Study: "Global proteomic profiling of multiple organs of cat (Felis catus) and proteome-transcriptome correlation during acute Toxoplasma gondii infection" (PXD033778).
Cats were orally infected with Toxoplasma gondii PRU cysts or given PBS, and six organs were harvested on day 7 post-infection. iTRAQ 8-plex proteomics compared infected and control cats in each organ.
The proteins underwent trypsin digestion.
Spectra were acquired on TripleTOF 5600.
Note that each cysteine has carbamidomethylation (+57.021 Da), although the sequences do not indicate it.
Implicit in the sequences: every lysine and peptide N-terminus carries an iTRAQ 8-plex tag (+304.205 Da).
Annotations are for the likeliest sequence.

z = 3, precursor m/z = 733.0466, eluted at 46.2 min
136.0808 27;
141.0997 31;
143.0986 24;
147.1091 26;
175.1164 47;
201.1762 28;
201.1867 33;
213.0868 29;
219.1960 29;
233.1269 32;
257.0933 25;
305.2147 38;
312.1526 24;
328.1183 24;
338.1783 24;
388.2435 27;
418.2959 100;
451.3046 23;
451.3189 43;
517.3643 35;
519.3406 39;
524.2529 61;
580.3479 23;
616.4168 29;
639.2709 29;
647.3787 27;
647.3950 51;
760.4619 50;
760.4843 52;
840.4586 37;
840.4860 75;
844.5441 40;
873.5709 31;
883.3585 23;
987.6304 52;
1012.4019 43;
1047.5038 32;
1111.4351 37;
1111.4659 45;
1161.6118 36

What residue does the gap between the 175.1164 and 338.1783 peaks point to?
The distance between the peaks is 163.0619, which fits the residue mass of tyrosine (Y), 163.0633.

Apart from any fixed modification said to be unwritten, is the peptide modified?
No reportable modification.

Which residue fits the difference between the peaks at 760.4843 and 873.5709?
The gap is 113.0866, which matches leucine or isoleucine (L/I), residue mass 113.0841.

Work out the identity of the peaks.
y_1 +R	175.1164
y_2 +Y	338.1783
y_4 +GE	524.2529
y_5 +D	639.2709
y_7 +ED	883.3585
y_8 +E	1012.4019
y_9 +V	1111.4659
b_2 +TL	519.3406
b_3 +Q	647.3950
b_4 +L	760.4843
b_5 +L	873.5709
b_6 +N	987.6304
whole tag	305.2147

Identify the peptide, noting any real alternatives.
- TLQLLNVVEEDDGEYR, 98%

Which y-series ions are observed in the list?
y1, y2, y4, y5, y7, y8 and y9.

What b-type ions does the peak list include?
b2, b3, b4, b5 and b6.